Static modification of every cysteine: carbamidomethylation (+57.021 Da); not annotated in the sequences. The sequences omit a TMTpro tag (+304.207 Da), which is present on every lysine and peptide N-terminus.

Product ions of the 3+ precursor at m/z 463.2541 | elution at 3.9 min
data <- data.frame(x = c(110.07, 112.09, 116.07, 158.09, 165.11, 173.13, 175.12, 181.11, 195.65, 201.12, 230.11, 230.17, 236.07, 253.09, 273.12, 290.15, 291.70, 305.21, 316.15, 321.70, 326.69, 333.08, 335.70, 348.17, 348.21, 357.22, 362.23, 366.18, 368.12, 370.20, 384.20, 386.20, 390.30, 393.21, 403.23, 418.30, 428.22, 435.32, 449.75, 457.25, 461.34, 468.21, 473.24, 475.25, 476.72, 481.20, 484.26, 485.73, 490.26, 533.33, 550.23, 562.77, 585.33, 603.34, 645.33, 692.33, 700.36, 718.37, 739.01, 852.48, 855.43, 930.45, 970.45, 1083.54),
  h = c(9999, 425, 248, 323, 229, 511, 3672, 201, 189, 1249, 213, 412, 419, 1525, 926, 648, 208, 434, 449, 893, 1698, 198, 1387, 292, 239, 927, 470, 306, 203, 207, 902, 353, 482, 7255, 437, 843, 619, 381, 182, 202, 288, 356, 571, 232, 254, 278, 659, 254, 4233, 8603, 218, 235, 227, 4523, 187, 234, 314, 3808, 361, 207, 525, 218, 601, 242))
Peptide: LDHDLSLDR (prob. 99%)
PTMs: only the fixed ones; Formula: C53[13C]7H99N15[15N]2O20; Calculated monoisotopic mass: 1386.7428 Da; Precursor mass error: -1.7 ppm; Explained intensity: 88%; Cleavages seen: 8 of 8; From protein: DmX-like protein 2 (DMXL2, Q8TDJ6); Residues: 446-454; Species: Homo sapiens
Matched peaks: {"110.07": "imm H", "112.09": "imm R-NH3", "158.09": "y1-NH3", "173.13": "internal-LS-CO", "175.12": "y1", "201.12": "internal-LS", "253.09": "internal-DH", "273.12": "y2-NH3", "290.15": "y2", "305.21": "intact tag", "316.15": "internal-DLS", "326.69": "b3-H2O²⁺", "335.70": "b3²⁺", "366.18": "internal-HDL", "368.12": "internal-DHD", "384.20": "b4-H2O²⁺", "386.20": "y3-NH3", "390.30": "a1", "393.21": "b4²⁺", "403.23": "y3", "418.30": "b1", "428.22": "y7²⁺", "449.75": "b5²⁺", "457.25": "p-H2O³⁺", "473.24": "y4-NH3", "476.72": "y8-H2O²⁺", "481.20": "internal-DHDL", "484.26": "b6-H2O²⁺", "485.73": "y8²⁺", "490.26": "y4", "533.33": "b2", "585.33": "y5-H2O", "603.34": "y5", "700.36": "y6-H2O", "718.37": "y6", "855.43": "y7", "970.45": "y8"}

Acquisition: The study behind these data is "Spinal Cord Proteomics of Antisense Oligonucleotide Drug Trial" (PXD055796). organism=Homo sapiens. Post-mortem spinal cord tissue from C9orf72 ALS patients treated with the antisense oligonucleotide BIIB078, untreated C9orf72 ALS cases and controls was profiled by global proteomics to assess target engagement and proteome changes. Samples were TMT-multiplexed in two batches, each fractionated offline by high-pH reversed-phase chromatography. Experimental condition: run type: fraction series; material: spinal cord tissue; extract: high-pH reversed-phase peptide fraction; fraction: 54. Cleaved with trypsin. For these measurements the instrument was Orbitrap Astral and fragmentation was done by HCD.